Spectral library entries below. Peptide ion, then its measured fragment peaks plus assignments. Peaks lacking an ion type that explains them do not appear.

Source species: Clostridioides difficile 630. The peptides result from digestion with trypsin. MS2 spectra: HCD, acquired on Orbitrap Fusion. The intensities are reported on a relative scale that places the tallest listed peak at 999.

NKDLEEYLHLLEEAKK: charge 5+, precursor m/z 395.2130
147.112	999	y(1)
226.118	581	b(2)-NH3
275.207	658	y(2)
346.242	438	y(3)
358.170	845	b(3)
364.235	662	int(LHL)
414.213	771	int(YLH)
457.275	442	y(4)-H2O
475.285	656	y(4)
484.281	669	y(8)++
540.829	422	y(9)++
586.320	335	y(5)-H2O
604.326	966	y(5)
717.412	510	y(6)
830.502	647	y(7)
Confidence in the match: almost certain

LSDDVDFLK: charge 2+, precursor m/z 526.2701
147.113	190	y(1)
173.129	577	a(2)
201.124	261	b(2)
260.198	270	y(2)
263.104	136	int(DF)
318.095	124	int(SDD)
330.131	130	int(DDV)
407.265	334	y(3)
445.160	236	int(DDVD)
522.297	232	y(4)
621.369	303	y(5)
736.394	239	y(6)
851.423	492	y(7)
938.447	999	y(8)
Confidence in the match: almost certain

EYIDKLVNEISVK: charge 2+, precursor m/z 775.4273
147.112	398	y(1)
244.092	113	int(NE)
244.129	299	int(DK)
246.181	211	y(2)
265.118	999	a(2)
275.102	238	b(2)-H2O
293.113	720	b(2)
333.214	477	y(3)
357.213	145	int(IDK)
689.383	374	y(6)
762.402	163	b(6)
788.449	460	y(7)
901.533	454	y(8)
1029.628	183	y(9)
1104.555	141	b(9)
Confidence in the match: almost certain

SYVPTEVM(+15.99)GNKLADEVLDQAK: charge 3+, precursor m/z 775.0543
147.112	74	y(1)
169.133	238	int(VP-CO)
171.112	150	int(PT-CO)
185.164	45	int(VL-CO)
197.128	545	int(VP)
199.108	59	int(PT)
201.122	95	y(2)-NH3
205.064	48	int(M(+15.99)G)
213.159	79	int(VL)
218.150	89	y(2)
223.108	999	a(2)
251.102	650	b(2)
310.138	97	int(PTE-H2O)
328.150	134	int(PTE)
328.195	73	y(6)-H2O++
329.182	72	y(3)-NH3
346.208	95	y(3)
427.216	82	int(VPTE)
461.237	125	y(4)
574.324	82	y(5)
673.380	51	y(6)
802.428	59	y(7)
888.435	58	y(16)++
906.969	74	y(17)-CH4SO++
917.462	74	y(8)
938.970	88	y(17)++
955.499	222	y(18)-CH4SO++
987.500	236	y(18)++
988.494	337	y(9)
1101.580	120	y(10)
Confidence in the match: almost certain

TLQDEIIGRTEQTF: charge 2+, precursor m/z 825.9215
166.086	131	y(1)
171.112	147	int(IG)
187.144	864	a(2)
197.128	185	b(2)-H2O
215.137	368	b(2)
244.093	200	int(QD)
267.134	169	y(2)
343.198	134	b(3)
357.178	236	int(LQD)
373.136	213	int(QDE)
587.265	200	b(5)
838.407	782	y(7)
951.490	999	y(8)
1064.574	460	y(9)
1256.633	209	b(11)
1308.651	553	y(11)
Confidence in the match: almost certain